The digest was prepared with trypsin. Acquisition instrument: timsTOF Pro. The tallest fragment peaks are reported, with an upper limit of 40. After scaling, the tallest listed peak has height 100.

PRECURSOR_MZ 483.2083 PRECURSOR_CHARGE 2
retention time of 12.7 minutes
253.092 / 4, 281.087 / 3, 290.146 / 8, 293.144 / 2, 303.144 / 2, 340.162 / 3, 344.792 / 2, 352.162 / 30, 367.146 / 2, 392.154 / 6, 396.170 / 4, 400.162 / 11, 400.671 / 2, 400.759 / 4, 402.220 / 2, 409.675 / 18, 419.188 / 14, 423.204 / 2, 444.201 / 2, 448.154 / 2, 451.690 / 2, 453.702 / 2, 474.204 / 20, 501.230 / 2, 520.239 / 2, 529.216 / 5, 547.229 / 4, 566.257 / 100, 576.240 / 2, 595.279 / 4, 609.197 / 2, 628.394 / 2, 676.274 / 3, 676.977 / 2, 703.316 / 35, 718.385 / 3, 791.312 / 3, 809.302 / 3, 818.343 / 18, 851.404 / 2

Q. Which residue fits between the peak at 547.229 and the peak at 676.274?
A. The observed gap, 129.045, agrees with the residue mass of glutamate (E), 129.043.

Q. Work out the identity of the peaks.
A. 290.146 (y2); 419.188 (y3); 566.257 (y4); 703.316 (y5); 352.162 (y5²⁺); 818.343 (y6); 409.675 (y6²⁺); 400.162 (b3); 547.229 (b4); 676.274 (b5); 400.671 (y6-H2O²⁺); 529.216 (b4-H2O); 474.204 (parent-H2O²⁺); 253.092 (int DH)

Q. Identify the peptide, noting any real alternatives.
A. FDHFEDR [very strong]

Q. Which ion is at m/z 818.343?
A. The signal at m/z 818.343 is annotated y6: the last 6 residues (DHFEDR), charge 1+.

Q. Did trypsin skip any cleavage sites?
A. No site was missed.